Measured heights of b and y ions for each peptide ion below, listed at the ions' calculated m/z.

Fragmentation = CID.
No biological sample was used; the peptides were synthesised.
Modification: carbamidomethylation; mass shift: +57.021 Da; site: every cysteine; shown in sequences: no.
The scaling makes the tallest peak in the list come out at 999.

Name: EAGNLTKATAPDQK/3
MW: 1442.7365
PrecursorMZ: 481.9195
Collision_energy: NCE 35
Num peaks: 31
147.1128 20 y1
195.6028 10 y3^2
201.0870 20 b2
244.1292 210 y4^2
258.1085 200 b3
275.1714 300 y2
279.6477 140 y5^2
330.1716 190 y6^2
357.6927 70 b7^2
365.6901 70 y7^2
372.1514 30 b4
390.1983 70 y3
393.2112 70 b8^2
429.7376 40 y8^2
443.7351 230 b9^2
485.2354 20 b5
487.2511 999 y4
527.7800 30 b11^2
536.8035 30 y10^2
558.2882 549 y5
585.2935 130 b12^2
586.2831 80 b6
593.8250 60 y11^2
622.3357 280 y12^2
649.3228 30 b13^2
657.8542 70 y13^2
659.3359 500 y6
714.3781 20 b7
730.3730 120 y7
785.4152 20 b8
957.5000 20 b10

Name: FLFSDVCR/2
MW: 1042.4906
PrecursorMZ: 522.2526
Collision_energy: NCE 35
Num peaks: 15
175.1190 10 y1
261.1598 360 b2
335.1496 40 y2
392.1763 150 y6^2
408.2282 140 b3
434.2180 60 y3
448.7184 90 y7^2
495.2602 70 b4
549.2449 80 y4
610.2871 40 b5
636.2770 290 y5
709.3555 20 b6
783.3454 999 y6
869.3862 10 b7
896.4294 20 y7

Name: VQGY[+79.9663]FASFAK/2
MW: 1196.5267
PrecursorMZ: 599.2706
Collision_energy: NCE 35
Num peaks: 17
218.1499 20 y2
228.1343 190 b2
285.1557 20 b3
365.2183 30 y3
452.2504 60 y4
485.7072 20 y8^2
523.2875 30 y5
528.1854 50 b4
549.7365 210 y9^2
670.3559 90 y6
675.2538 10 b5
746.2909 20 b6
833.3229 10 b7
913.3856 50 y7
970.4070 999 y8
980.3914 20 b8
1051.4285 20 b9

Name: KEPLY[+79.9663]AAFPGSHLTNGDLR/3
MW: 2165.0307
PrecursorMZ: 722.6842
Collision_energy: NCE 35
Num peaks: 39
258.1448 60 b2
288.2030 999 y2
403.2299 15 y3
460.2514 30 y4
463.2462 89 y8^2
468.2816 45 b4
500.7306 30 b8^2
506.7621 60 y9^2
535.2729 45 y10^2
574.2944 119 y5
583.7993 880 y11^2
621.2838 30 b11^2
657.3335 239 y12^2
675.3420 507 y6
689.8132 209 b12^2
692.8521 89 y13^2
711.3113 134 b5
728.3706 45 y14^2
746.3552 75 b13^2
782.3484 75 b6
788.4261 239 y7
796.8791 45 b14^2
849.8854 119 y15^2
853.3856 149 b7
882.4113 30 b16^2
906.4274 104 y16^2
925.4850 75 y8
939.9247 969 b17^2
954.9539 850 y17^2
996.4668 45 b18^2
1000.4540 537 b8
1012.5170 30 y9
1019.4752 179 y18^2
1069.5385 45 y10
1097.5067 30 b9
1154.5282 15 b10
1166.5913 239 y11
1241.5602 30 b11
1313.6597 15 y12

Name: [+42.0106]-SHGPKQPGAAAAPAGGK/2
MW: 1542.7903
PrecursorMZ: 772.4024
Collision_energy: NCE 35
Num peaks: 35
261.1557 80 y3
267.1088 50 b2
324.1302 120 b3
332.1928 50 y4
421.1830 20 b4
429.2456 759 y5
487.2462 20 b10^2
500.2827 190 y6
522.7647 60 b11^2
549.2780 100 b5
558.2833 70 b12^2
562.3146 10 y13^2
571.3198 110 y7
606.8096 20 b13^2
610.8409 20 y14^2
639.3517 150 y15^2
642.3569 150 y8
670.8389 20 b15^2
677.3365 70 b6
699.3497 50 b16^2
707.8811 230 y16^2
713.3940 30 y9
831.4108 30 b8
867.4683 999 y11
902.4479 80 b9
973.4850 90 b10
995.5269 70 y12
1044.5221 180 b11
1115.5592 789 b12
1123.6218 20 y13
1220.6746 170 y14
1277.6960 110 y15
1283.6492 50 b14
1340.6705 30 b15
1397.6920 10 b16

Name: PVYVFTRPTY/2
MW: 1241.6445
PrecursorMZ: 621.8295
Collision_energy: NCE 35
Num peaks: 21
197.1284 150 b2
283.1288 20 y2
360.1918 380 b3
380.1816 280 y3
392.7030 10 y6^2
432.2423 80 b7^2
459.2602 300 b4
480.7687 30 b8^2
523.7689 110 y8^2
531.2925 170 b9^2
536.2827 210 y4
573.3031 20 y9^2
606.3286 190 b5
637.3304 440 y5
707.3763 100 b6
784.3988 999 y6
863.4774 569 b7
883.4672 470 y7
1046.5305 989 y8
1061.5779 20 b9
1145.5990 50 y9

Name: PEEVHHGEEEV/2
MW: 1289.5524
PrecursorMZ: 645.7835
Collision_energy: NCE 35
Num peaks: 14
227.1026 30 b2
247.1288 60 y2
393.6801 20 b7^2
458.2014 50 b8^2
505.2140 20 y4
522.7227 999 b9^2
532.7358 10 y9^2
562.2355 20 y5
592.2725 10 b5
597.2571 20 y10^2
786.3529 70 b7
915.3955 80 b8
1044.4381 210 b9
1064.4644 50 y9

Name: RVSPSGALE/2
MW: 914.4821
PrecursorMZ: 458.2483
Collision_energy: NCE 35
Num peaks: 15
148.0604 300 y1
256.1768 20 b2
261.1445 350 y2
328.1797 100 b7^2
332.1816 10 y3
343.2088 130 b3
384.7218 849 b8^2
389.2031 20 y4
440.2616 40 b4
527.2936 30 b5
573.2878 110 y6
584.3151 20 b6
655.3522 689 b7
660.3199 20 y7
768.4363 999 b8

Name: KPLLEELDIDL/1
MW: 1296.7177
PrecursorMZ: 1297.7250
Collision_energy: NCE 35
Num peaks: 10
452.3231 30 b4
581.3657 70 b5
710.4083 90 b6
823.4924 240 b7
938.5193 519 b8
959.4932 30 y8
1051.6034 999 b9
1072.5773 60 y9
1166.6304 749 b10
1169.6300 40 y10